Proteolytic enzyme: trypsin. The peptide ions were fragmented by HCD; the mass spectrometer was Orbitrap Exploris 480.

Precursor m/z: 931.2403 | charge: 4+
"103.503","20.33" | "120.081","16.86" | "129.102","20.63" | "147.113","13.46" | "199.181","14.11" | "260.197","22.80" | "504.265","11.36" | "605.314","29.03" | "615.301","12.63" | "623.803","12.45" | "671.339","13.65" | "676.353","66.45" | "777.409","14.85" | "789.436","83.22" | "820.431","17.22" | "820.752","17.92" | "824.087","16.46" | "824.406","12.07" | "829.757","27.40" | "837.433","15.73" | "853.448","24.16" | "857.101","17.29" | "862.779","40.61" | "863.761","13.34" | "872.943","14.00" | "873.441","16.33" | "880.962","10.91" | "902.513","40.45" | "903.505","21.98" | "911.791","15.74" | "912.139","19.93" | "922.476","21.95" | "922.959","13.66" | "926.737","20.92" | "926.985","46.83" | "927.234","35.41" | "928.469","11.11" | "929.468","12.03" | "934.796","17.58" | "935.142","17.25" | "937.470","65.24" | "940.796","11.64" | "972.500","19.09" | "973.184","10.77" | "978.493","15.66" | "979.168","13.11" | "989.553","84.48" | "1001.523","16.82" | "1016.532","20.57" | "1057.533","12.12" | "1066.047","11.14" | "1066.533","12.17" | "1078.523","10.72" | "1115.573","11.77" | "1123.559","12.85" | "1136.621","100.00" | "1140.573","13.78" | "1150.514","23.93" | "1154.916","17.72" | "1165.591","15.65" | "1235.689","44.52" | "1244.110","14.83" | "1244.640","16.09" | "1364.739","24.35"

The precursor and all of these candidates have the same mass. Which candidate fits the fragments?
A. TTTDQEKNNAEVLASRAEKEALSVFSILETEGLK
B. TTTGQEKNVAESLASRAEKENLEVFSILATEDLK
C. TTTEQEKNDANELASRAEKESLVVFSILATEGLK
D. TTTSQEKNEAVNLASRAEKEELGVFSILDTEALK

Answer: B (TTTGQEKNVAESLASRAEKENLEVFSILATEDLK).

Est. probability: 99%
Identified fragments: 147.113 -> y1, 260.197 -> y2, 504.265 -> y4, 605.314 -> y5, 676.353 -> y6, 789.436 -> y7, 902.513 -> y8, 989.553 -> y9, 1136.621 -> y10, 1235.689 -> y11, 1364.739 -> y12, 623.803 -> b12++, 837.433 -> b16++, 872.943 -> b17++, 937.470 -> b18++, 1001.523 -> b19++, 1066.047 -> b20++, 1244.110 -> b23++, 829.757 -> b23+++, 862.779 -> b24+++, 911.791 -> b25+++, 940.796 -> b26+++, 978.493 -> b27+++, 1154.916 -> b32+++, 129.102 -> y1-H2O, 1016.532 -> y18-NH3++, 671.339 -> b13-H2O++, 928.469 -> b18-H2O++, 1057.533 -> b20-NH3++, 926.737 -> parent-H2O++++, 926.985 -> parent-NH3++++, 120.081 -> Imm-F, 873.441 -> b17++ M+1, 927.234 -> parent-NH3++++ M+1